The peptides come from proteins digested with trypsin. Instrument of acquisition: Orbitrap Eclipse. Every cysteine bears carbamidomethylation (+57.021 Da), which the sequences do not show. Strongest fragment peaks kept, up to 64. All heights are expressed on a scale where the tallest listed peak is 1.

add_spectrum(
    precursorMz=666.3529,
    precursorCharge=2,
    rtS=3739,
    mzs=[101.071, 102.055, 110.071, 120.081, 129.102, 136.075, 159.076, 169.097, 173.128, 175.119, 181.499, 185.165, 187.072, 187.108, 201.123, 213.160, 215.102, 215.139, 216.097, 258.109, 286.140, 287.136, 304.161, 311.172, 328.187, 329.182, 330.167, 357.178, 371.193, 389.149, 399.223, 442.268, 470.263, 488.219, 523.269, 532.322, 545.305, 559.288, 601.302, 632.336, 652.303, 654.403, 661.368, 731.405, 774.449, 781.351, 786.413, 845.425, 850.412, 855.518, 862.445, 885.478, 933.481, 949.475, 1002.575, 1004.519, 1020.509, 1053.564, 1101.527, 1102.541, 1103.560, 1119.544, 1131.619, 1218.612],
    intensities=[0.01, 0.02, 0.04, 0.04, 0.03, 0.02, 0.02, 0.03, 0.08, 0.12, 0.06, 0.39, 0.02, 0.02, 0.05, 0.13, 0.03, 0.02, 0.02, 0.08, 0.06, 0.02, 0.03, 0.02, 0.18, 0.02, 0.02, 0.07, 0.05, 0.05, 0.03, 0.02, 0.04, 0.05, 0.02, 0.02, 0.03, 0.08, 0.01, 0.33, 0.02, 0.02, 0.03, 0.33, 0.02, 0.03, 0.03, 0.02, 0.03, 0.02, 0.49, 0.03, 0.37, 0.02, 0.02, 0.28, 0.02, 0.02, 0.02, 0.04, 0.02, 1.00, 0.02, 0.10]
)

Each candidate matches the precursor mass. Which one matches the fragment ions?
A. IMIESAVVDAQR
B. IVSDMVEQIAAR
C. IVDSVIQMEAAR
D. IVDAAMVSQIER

IVDAAMVSQIER, choice D. Count of matched b and y ions: 2 for A, 4 for B, 6 for C and 15 for D.

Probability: 0.99
Matched peaks: 1119.544 is y10, 862.445 is y7, 185.165 is a2, 933.481 is y8, 731.405 is y6, 632.336 is y5, 1004.519 is y9, 328.187 is b3, 213.160 is b2, 175.119 is y1, 1218.612 is y11, 258.109 is int. DAA, 357.178 is int. VDAA, 286.140 is int. VDA, 389.149 is int. DAAM, 371.193 is int. QIE, 470.263 is b5, 399.223 is b4, 304.161 is y2, 545.305 is y4, 215.102 is int. VD, 169.097 is int. VS-18, 102.055 is E immonium, 187.108 is int. VS, 187.072 is int. DA, 311.172 is int. SQI-18, 329.182 is int. SQI, 159.076 is int. DA-28, 845.425 is y7-17, 442.268 is a5, 1101.527 is y10-18, 287.136 is y2-17, 216.097 is int. SQ, 101.071 is Q immonium, 601.302 is b6